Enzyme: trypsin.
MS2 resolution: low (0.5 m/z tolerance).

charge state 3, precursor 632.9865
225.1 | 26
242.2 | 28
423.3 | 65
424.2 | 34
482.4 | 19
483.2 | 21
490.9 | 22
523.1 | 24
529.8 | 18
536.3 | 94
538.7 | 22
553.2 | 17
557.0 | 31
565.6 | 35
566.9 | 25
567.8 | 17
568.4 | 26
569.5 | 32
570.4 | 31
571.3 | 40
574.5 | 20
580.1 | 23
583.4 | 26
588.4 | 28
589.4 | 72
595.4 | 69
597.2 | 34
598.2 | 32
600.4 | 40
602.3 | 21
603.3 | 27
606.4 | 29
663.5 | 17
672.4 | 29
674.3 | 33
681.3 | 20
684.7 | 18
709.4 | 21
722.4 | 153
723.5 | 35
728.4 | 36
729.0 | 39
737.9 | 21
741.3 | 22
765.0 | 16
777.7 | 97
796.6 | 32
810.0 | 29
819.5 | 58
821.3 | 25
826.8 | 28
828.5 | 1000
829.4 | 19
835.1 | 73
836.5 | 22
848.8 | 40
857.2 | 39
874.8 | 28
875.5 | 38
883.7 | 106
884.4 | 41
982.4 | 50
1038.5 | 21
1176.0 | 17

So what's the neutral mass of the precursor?
Taking the proton mass 1.00728 off the m/z and then multiplying by 3 gives 1895.938 Da.

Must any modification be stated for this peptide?
Yes. Present: oxidation on M9.

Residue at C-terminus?
Lysine, symbol K.

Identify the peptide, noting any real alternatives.
IQTVKDDDM(ox)LWIFEK, 0.99

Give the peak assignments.
y13^2+ 828.5, y5 722.4, y14-H2O^2+ 883.7, y12^2+ 777.7, y4 536.3, y3 423.3, y7 982.4, y11^2+ 728.4, y5 13C 723.5, b10^2+ 588.4, b2 242.2, b2-NH3 225.1, b12^2+ 737.9

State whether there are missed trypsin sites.
Missed after K5; count 1.

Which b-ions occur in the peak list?
b2, b10 and b12.

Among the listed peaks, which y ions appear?
y3, y4, y5, y7, y11, y12 and y13.